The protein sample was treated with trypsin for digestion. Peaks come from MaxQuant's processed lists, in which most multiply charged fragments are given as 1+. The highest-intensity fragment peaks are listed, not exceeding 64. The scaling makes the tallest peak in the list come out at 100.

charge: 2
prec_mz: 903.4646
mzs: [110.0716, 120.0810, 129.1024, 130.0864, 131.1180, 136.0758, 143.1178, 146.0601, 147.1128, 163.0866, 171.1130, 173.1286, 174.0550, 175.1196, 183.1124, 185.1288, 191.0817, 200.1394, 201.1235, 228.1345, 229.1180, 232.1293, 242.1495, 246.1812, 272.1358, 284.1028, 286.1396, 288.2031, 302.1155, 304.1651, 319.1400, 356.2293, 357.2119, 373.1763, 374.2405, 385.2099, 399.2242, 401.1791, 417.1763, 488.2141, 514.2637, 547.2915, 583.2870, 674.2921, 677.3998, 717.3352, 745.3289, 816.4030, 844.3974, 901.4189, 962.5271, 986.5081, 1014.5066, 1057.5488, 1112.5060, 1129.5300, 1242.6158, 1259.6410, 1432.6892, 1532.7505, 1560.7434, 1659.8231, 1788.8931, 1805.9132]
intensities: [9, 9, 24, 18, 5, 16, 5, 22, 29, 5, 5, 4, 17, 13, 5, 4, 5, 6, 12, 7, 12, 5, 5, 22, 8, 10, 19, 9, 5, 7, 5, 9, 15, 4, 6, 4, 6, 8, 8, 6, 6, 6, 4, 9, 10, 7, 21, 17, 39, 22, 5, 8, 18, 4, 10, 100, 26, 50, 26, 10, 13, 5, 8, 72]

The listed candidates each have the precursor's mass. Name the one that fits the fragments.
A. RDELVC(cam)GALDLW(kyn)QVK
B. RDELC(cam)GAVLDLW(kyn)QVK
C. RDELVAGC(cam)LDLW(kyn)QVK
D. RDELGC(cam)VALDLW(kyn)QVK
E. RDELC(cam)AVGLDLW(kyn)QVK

RDELC(cam)AVGLDLW(kyn)QVK, labeled E. b and y ions that find a matching peak: 14 for A, 15 for B, 14 for C, 14 for D and 18 for E.

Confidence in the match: high
Explained peaks: 129.1024 (y1-H2O) | 130.0864 (y1-NH3) | 143.1178 (internal AV-CO) | 147.1128 (y1) | 171.1130 (internal AV) | 200.1394 (internal QV-CO) | 201.1235 (internal LD-CO) | 228.1345 (internal QV) | 229.1180 (internal LD) | 246.1812 (y2) | 272.1358 (b2) | 286.1396 (internal GLD) | 304.1651 (internal LW(kyn)) | 319.1400 (internal W(kyn)Q) | 356.2293 (y3-H2O) | 357.2119 (y3-NH3) | 374.2405 (y3) | 385.2099 (internal VGLD) | 399.2242 (internal GLDL) | 401.1791 (b3) | 514.2637 (b4) | 547.2915 (y4-NH3) | 674.2921 (b5) | 677.3998 (y5) | 717.3352 (a6) | 745.3289 (b6) | 816.4030 (y14-H2O^2+) | 844.3974 (b7) | 901.4189 (b8) | 962.5271 (y8) | 986.5081 (a9) | 1014.5066 (b9) | 1112.5060 (b10-NH3) | 1129.5300 (b10) | 1242.6158 (b11) | 1432.6892 (b12) | 1532.7505 (a13) | 1560.7434 (b13) | 1659.8231 (b14) | 1805.9132 (prec)